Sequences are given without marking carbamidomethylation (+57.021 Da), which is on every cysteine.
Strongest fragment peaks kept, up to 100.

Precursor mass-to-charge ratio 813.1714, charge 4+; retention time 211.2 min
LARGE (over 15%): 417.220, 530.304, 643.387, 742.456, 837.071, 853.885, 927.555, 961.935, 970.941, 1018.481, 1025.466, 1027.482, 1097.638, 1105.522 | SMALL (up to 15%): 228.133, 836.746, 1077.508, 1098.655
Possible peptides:
1. GVTVGHNAMLHGCTVGDFSLVGINAVILNGAR (fairly confident)
Monoisotopic mass: 3248.6547 Da
Bond coverage: 9 of 31
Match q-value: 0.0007
From protein: Gamma carbonic anhydrase family protein (PP_1454, Q88MW4)
Position in protein: 76-107
Order not shown by the fragments: G1-D17, F18-S19, I23-A25, N29-R32
Fragment annotation: 643.387 y6; 961.935 b19-H2O^2; 742.456 y7; 1097.638 y11; 530.304 y5; 970.941 b19^2; 1105.522 b22^2; 853.885 b17^2; 1027.482 b20^2; 1018.481 b20-H2O^2; 417.220 y4; 228.133 int IN; 836.746 b25^3

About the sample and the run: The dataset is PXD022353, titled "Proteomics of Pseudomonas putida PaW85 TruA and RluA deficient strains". Sample origin: Pseudomonas putida KT2440. Sample conditions: strain: PaW85 (KT2440 isogenic); material: whole cells; genotype: rluA deletion; medium: M9 glucose + casamino acids; time: mid-log phase. Protein digestion was performed with trypsin. Which instrument? LTQ Orbitrap XL.